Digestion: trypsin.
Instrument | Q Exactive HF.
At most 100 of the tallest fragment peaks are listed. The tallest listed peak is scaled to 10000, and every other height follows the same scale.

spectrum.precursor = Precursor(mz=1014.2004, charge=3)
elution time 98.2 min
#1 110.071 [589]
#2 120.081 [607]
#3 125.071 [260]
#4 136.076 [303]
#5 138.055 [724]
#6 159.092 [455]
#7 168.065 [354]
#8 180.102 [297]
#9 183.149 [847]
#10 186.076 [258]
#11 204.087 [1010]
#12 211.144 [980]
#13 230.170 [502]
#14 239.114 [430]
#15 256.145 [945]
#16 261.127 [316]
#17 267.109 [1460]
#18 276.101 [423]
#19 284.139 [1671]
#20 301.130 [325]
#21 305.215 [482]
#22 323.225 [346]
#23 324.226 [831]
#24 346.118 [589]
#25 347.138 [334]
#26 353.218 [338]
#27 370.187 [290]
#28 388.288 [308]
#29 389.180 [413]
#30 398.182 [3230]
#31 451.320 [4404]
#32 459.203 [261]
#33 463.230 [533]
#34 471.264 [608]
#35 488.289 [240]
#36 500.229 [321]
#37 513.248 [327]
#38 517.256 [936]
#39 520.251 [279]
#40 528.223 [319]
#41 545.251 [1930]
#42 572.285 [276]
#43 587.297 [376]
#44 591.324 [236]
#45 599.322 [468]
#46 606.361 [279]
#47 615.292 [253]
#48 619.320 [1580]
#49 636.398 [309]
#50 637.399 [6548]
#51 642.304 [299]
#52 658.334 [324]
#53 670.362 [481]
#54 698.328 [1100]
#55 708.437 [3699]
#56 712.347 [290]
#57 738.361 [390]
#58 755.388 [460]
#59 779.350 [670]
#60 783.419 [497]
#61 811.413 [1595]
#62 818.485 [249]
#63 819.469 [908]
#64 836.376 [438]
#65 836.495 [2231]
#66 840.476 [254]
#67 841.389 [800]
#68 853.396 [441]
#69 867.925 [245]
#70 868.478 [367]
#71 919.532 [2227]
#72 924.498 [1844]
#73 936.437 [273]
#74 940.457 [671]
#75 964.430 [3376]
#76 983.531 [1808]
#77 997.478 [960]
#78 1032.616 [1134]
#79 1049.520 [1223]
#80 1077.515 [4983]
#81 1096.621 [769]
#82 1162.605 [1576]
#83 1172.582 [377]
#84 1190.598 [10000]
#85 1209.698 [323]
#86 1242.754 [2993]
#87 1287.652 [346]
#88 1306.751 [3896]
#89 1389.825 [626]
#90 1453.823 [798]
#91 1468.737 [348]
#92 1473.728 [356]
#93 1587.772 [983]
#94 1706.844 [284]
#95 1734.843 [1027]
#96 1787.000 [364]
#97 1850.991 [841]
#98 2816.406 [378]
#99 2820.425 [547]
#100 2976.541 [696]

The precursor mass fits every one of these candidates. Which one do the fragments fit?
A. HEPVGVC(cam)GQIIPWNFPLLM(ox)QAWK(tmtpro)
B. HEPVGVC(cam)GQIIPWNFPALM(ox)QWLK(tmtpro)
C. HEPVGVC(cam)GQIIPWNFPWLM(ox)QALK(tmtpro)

Answer: A
A count of matched b and y ions gives 24 for A, 19 for B and 19 for C.

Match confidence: 99%
Fragment assignments: 110.071 is H immonium; 120.081 is F immonium; 159.092 is W immonium; 183.149 is internal IP-CO; 211.144 is internal IP; 239.114 is a2; 256.145 is internal PW-CO; 261.127 is internal LM(ox); 267.109 is b2; 276.101 is internal M(ox)Q; 284.139 is internal PW; 301.130 is internal WN; 305.215 is cleaved tag; 324.226 is internal IIP; 346.118 is internal C(cam)GQ; 347.138 is internal M(ox)QA; 353.218 is internal PVGV; 398.182 is internal PWN; 451.320 is y1; 459.203 is internal C(cam)GQI; 463.230 is b4; 471.264 is internal PLLM(ox); 513.248 is internal PVGVC(cam); 520.251 is b5; 545.251 is internal PWNF; 591.324 is a6; 599.322 is internal PLLM(ox)Q; 619.320 is b6; 637.399 is y2; 642.304 is internal PWNFP; 670.362 is internal PLLM(ox)QA; 708.437 is y3; 755.388 is internal PWNFPL; 779.350 is b7; 818.485 is y4-H2O; 819.469 is y4-NH3; 836.376 is b8; 836.495 is y4; 867.925 is b15 2+; 919.532 is y5-CH4SO; 936.437 is a9; 964.430 is b9; 983.531 is y5; 1032.616 is y6-CH4SO; 1049.520 is a10; 1077.515 is b10; 1096.621 is y6; 1162.605 is a11; 1172.582 is b11-H2O; 1190.598 is b11; 1209.698 is y7; 1242.754 is y8-CH4SO; 1287.652 is b12; 1306.751 is y8; 1389.825 is y9-CH4SO; 1453.823 is y9; 1473.728 is b13; 1587.772 is b14; 1706.844 is a15; 1734.843 is b15; 1787.000 is y12-CH4SO; 1850.991 is y12